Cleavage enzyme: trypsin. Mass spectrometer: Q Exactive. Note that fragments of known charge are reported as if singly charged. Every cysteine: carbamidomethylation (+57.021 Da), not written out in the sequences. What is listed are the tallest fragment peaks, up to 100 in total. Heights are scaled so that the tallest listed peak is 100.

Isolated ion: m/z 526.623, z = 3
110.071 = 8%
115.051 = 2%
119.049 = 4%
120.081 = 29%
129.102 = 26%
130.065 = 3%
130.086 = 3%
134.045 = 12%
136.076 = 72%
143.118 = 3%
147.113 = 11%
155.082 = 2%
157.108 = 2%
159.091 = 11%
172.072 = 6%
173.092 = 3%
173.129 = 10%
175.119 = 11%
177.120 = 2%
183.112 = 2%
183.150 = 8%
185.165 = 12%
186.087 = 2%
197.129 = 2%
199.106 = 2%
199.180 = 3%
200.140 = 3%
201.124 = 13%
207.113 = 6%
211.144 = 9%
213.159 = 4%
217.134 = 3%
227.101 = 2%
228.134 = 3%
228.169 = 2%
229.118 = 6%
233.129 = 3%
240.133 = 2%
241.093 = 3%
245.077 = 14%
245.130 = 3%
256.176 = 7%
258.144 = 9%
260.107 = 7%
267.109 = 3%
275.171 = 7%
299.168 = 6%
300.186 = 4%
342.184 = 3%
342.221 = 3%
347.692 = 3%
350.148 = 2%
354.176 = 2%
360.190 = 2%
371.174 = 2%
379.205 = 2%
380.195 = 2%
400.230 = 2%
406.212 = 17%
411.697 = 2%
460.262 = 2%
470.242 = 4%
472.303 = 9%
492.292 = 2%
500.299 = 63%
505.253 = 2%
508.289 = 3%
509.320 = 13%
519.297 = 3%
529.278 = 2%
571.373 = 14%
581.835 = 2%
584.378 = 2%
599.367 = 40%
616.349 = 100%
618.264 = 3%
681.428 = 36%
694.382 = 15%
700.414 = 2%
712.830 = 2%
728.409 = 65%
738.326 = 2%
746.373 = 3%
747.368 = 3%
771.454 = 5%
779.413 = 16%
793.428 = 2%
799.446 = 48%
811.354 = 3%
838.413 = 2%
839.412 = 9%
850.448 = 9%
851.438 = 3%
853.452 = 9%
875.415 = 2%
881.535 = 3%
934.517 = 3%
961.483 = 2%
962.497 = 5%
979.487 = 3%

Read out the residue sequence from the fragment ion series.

With a charge of 3+, the precursor at m/z 526.623 amounts to 1576.847 Da as a neutral molecule.

The y ions, taken from the C-terminus, build up from water plus a proton (19.018):
y1 147.113: +128.095 = K
y2 275.171: +128.058 = Q
y3 406.212: +131.041 = M
y4 519.297: +113.085 = L/I
y5 616.349: +97.052 = P
y6 779.413: +163.064 = Y
y7 850.448: +71.035 = A
y8 979.487: +129.039 = E
MH+ minus the last y ion: 598.37 = a gap that this step does not resolve

The b series goes from the N-terminus, and its starting value is a proton (1.007):
b2 256.176: +255.169 = a gap that may be R + V (this step gives no order)
b4 500.299: +244.123 = a gap that may be F + P, or L/I + M (this step gives no order)
b5 599.367: +99.068 = V
b6 728.409: +129.042 = E
b7 799.446: +71.037 = A

Together the steps give (255.169 Da)(244.123 Da)VEAYPLMQK, with each open stretch written as its mass. Read L as L or I.

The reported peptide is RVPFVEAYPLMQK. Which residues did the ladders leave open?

RV accounts for the 255.169 gap (calc. 255.170).
PF accounts for the 244.123 gap (calc. 244.121).
Whole peptide: calculated 1576.844 Da, measured 1576.847.

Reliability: 0.99
Peaks accounted for: 616.349: y5 | 136.076: Imm-Y | 728.409: b6 | 500.299: b4 | 799.446: b7 | 599.367: b5 | 120.081: b2-NH3++ | 129.102: y1-H2O | 406.212: y3 | 779.413: y6 | 571.373: a5 | 201.124: VE-CO internal | 147.113: y1 | 211.144: PL internal | 850.448: y7 | 258.144: y2-NH3 | 472.303: a4 | 183.150: PL-CO internal | 275.171: y2 | 256.176: b2 | 260.107: MQ internal | 229.118: VE internal | 771.454: a7 | 470.242: PLMQ internal | 300.186: b5++ | 130.086: y1-NH3 | 519.297: y4 | 979.487: y8 | 217.134: PF-CO internal | 342.184: PLM internal | 245.130: PF internal | 700.414: a6 | 177.120: b3++ | 400.230: b7++ | 961.483: y8-H2O | 197.129: VP internal